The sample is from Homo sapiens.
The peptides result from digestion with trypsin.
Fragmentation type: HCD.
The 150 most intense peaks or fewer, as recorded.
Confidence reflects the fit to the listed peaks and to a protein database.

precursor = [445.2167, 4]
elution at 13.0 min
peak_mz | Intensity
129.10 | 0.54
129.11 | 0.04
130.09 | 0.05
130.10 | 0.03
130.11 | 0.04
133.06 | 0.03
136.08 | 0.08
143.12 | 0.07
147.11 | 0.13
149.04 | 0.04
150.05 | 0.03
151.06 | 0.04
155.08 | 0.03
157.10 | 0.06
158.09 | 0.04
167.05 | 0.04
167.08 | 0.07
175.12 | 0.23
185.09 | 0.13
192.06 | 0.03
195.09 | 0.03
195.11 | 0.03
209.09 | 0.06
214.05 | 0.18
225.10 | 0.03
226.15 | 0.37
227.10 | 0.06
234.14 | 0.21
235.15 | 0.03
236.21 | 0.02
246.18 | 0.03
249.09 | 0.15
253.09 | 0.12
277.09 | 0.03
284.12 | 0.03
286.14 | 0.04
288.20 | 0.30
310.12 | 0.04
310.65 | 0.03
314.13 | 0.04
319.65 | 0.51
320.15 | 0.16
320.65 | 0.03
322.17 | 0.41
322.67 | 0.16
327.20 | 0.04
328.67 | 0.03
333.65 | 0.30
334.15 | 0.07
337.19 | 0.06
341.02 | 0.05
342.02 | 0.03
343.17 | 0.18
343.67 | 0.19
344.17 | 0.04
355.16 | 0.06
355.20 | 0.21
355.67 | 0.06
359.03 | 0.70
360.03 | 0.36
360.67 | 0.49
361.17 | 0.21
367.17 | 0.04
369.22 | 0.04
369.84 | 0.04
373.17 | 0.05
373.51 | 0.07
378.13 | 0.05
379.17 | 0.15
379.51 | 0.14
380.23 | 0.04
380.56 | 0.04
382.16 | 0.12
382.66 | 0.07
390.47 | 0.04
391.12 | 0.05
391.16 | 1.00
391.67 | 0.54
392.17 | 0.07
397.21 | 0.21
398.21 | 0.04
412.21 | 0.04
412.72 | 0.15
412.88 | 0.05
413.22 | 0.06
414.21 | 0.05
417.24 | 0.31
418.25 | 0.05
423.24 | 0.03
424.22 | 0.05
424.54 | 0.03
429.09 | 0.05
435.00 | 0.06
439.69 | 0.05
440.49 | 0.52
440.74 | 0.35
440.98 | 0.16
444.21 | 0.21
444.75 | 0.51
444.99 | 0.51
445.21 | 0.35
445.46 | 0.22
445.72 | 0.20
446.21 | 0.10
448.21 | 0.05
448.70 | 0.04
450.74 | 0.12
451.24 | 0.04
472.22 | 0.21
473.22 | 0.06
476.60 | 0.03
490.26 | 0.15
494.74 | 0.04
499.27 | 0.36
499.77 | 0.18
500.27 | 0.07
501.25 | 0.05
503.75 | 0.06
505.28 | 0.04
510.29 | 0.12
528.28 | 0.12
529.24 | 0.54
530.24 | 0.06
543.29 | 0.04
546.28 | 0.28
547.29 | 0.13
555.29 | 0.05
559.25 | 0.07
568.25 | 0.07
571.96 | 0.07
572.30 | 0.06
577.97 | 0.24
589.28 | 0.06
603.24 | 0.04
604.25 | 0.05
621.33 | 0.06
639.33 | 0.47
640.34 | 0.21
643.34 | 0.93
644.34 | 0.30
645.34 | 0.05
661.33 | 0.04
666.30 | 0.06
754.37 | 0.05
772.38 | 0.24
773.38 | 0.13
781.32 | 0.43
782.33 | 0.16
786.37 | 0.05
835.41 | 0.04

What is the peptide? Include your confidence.
RGEEGHDPKEPEQ(+0.98)LR
Posterior probability: 99%

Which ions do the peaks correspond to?
129.11: a(1) | 158.09: y(1)-NH3 | 175.12: y(1) | 195.09: internal GH | 209.09: internal EP-H2O | 225.10: internal HD-CO | 226.15: internal PK | 227.10: internal EP | 253.09: internal HD | 288.20: y(2) | 310.12: internal GHD | 322.17: y(5) 2+ | 322.67: y(5) 2+ isotope | 333.65: b(6) 2+ | 334.15: b(6) 2+ isotope | 337.19: internal PKE-H2O | 343.17: b(3) | 355.20: internal PKE | 379.17: b(10) 3+ | 379.51: b(10) 3+ isotope | 382.16: b(7)-H2O 2+ | 382.66: b(7)-H2O 2+ isotope | 391.16: b(7) 2+ | 391.67: b(7) 2+ isotope | 392.17: b(7) 2+ 2nd isotope | 417.24: y(3) | 418.25: y(3) isotope | 439.69: b(8) 2+ | 450.74: y(7) 2+ | 451.24: y(7) 2+ isotope | 472.22: b(4) | 473.22: b(4) isotope | 490.26: y(8)-H2O 2+ | 494.74: b(9)-H2O 2+ | 499.27: y(8) 2+ | 499.77: y(8) 2+ isotope | 500.27: y(8) 2+ 2nd isotope | 503.75: b(9) 2+ | 528.28: y(4)-H2O | 529.24: b(5) | 530.24: b(5) isotope | 546.28: y(4) | 547.29: y(4) isotope | 559.25: b(10)-H2O 2+ | 568.25: b(10) 2+ | 643.34: y(5) | 644.34: y(5) isotope | 645.34: y(5) 2nd isotope | 666.30: b(6) | 754.37: y(6)-H2O | 772.38: y(6) | 773.38: y(6) isotope | 781.32: b(7)

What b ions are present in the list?
b3, b4, b5, b6, b7, b8, b9 and b10.

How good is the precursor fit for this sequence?
m/z calculated: 445.2170. Resulting error: -0.8 ppm.

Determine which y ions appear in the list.
y1, y2, y3, y4, y5, y6, y7 and y8.

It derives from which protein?
Heterogeneous nuclear ribonucleoprotein A3 (HNRNPA3, P51991), residues 21 to 35.